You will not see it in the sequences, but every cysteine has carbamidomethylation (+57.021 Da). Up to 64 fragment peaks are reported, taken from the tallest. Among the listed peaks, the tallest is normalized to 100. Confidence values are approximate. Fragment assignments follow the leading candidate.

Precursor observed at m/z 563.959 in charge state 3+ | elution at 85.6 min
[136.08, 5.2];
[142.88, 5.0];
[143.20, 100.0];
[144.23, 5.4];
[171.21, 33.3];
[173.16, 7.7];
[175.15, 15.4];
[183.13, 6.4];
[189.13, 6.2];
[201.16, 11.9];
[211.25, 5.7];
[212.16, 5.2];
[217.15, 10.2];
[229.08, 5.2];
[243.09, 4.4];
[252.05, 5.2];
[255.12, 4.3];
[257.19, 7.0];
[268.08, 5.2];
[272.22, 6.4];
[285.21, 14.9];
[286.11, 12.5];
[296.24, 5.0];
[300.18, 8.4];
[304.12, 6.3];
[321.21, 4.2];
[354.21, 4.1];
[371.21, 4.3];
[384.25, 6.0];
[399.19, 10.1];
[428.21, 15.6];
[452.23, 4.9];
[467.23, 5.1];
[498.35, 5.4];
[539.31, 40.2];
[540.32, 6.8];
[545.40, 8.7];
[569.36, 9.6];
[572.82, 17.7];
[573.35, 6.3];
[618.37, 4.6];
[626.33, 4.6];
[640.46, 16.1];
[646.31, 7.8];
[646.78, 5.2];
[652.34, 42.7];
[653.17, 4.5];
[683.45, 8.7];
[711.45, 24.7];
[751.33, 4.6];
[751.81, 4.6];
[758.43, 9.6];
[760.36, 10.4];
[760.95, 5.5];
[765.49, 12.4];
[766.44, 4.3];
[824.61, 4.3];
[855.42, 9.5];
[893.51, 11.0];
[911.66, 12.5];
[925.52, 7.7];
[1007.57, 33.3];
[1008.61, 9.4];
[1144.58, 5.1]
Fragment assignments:
  175.15 y1
  452.23 y3
  539.31 y4
  652.34 y5
  765.49 y6
  893.51 y7
  1007.57 y8
  1144.58 y9
  572.82 y9 2+
  646.31 y10 2+
  760.36 y12 2+
  171.21 b2
  300.18 b3
  683.45 b6
  925.52 b8
  758.43 b13 2+
  321.21 y2-NH3
  143.20 a2
  272.22 a3
  399.19 b4 or b7 2+
  136.08 immonium Y
  540.32 y4 M+1
  653.17 y5 M+1
  766.44 y6 M+1
  1008.61 y8 M+1
Leading candidate: GLEVFHNQLLSNYR (prob. 0.99)
Theoretical neutral mass: 1688.8635 Da
Share of listed intensity explained: 59%
Cleavages seen: 11 of 13
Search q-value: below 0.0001
Protein's organism: Prymnesium parvum
Precursor neutral mass: 1688.855 Da
Order taken from the database: G1-L2, N12-Y13

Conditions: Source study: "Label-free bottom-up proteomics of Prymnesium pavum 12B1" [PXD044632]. Species: Prymnesium parvum. The sample: strain: 12B1; material: lyophilized cell pellet; extract: tryptic peptides (urea/SDS lysate). Digested with trypsin. Measured on Orbitrap Fusion (HCD). MS2 resolution: low (0.5 m/z tolerance).